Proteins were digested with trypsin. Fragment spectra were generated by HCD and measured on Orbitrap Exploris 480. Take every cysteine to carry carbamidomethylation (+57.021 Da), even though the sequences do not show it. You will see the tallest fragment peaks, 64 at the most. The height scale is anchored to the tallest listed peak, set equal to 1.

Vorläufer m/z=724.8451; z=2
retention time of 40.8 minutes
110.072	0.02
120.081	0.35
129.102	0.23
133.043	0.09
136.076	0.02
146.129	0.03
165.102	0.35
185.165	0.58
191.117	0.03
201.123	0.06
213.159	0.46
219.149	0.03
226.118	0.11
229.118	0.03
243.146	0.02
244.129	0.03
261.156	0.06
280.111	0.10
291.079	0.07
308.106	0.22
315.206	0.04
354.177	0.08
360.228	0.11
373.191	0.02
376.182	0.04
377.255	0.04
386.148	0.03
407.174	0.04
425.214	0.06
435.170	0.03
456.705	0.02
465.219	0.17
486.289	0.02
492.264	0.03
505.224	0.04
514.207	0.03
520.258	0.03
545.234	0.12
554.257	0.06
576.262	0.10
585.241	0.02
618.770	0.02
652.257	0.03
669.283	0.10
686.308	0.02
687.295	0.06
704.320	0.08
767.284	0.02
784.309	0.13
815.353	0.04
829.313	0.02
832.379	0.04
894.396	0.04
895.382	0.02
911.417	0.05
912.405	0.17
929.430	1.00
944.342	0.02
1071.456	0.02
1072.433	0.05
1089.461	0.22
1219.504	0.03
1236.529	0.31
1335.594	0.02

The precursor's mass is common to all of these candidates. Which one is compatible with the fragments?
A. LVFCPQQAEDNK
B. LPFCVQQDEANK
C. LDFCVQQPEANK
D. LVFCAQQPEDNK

Answer: A
Matches (b and y ions) = 16 for A, 5 for B, 4 for C and 13 for D.

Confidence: very strong
Peak identities: 929.430 [y8]; 185.165 [a2]; 213.159 [b2]; 120.081 [imm F]; 1236.529 [y10]; 129.102 [y1-H2O]; 1089.461 [y9]; 308.106 [internal-FC]; 465.219 [y8²⁺]; 912.405 [y8-NH3]; 545.234 [y9²⁺]; 226.118 [internal-PQ]; 360.228 [b3]; 280.111 [internal-FC-CO]; 669.283 [internal-PQQAED]; 576.262 [y5]; 133.043 [imm C(cam)]; 354.177 [internal-PQQ]; 704.320 [y6]; 687.295 [y6-NH3]; 425.214 [internal-PQQA]; 261.156 [y2]; 554.257 [internal-PQQAE]; 1072.433 [y9-NH3]; 911.417 [y8-H2O]; 815.353 [y7-NH3]; 505.224 [y4]; 376.182 [y3]; 407.174 [internal-VFC]; 832.379 [y7]; 244.129 [y2-NH3]; 492.264 [a4]; 514.207 [internal-CPQQ]; 386.148 [internal-CPQ]; 1219.504 [y10-NH3]; 520.258 [b4]; 686.308 [y6-H2O]; 456.705 [y8-NH3²⁺]; 1071.456 [y9-H2O]; 618.770 [y10²⁺]; 1335.594 [y11]; 243.146 [y2-H2O]